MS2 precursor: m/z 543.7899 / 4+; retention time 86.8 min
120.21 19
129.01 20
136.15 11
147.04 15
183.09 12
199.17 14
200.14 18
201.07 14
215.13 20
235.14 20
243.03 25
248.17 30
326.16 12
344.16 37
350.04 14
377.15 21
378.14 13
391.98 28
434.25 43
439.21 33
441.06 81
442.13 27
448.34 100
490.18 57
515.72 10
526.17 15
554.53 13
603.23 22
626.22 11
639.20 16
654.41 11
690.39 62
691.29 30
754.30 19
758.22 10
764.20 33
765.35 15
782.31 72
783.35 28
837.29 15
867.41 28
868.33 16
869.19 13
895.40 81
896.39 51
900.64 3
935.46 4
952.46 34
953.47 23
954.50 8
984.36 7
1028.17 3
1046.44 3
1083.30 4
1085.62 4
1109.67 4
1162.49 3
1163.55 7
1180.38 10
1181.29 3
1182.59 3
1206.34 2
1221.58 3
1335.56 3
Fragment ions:
147.04: y1
248.17: y2
377.15: y3
490.18: y4
603.23: y5
690.39: y6
837.29: y7
952.46: y8
1083.30: y9
1180.38: y10
639.20: y11²⁺
243.03: b2
782.31: b8
895.40: b9
448.34: b9²⁺
1335.56: b13
129.01: y1-H2O
935.46: y8-NH3
1162.49: y10-H2O
1163.55: y10-NH3
215.13: a2
754.30: a8
867.41: a9
439.21: b4-NH3 or b9-H2O²⁺
691.29: y6 iso1
783.35: b8 iso1
896.39: b9 iso1
953.47: y8 iso1
1181.29: y10 iso1
Top candidate: IEGRPGATLPPMDFSILETK
Probability correct: 99%
Chemical formula: C97H158N24O30S | Calculated monoisotopic mass: 2171.1296 Da | Error: +0.4 ppm | Backbone bonds with an ion: 13 of 19 | Protein: Pyruvate carboxylase (LOC108715122, A0A1L8GCZ4) | Residues: 974-993 | Protein's organism: Xenopus laevis | Measured neutral mass: 2171.130 Da

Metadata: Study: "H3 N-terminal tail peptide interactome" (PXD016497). Taxon: Xenopus laevis. Conditions of this sample: material: egg extract; extract: biotinylated H3.3 N-terminal tail peptide pull-down, streptavidin beads. Cleavage enzyme: trypsin. Fragment spectra were generated by HCD and measured on Orbitrap Fusion. MS2 resolution: low (0.5 m/z tolerance).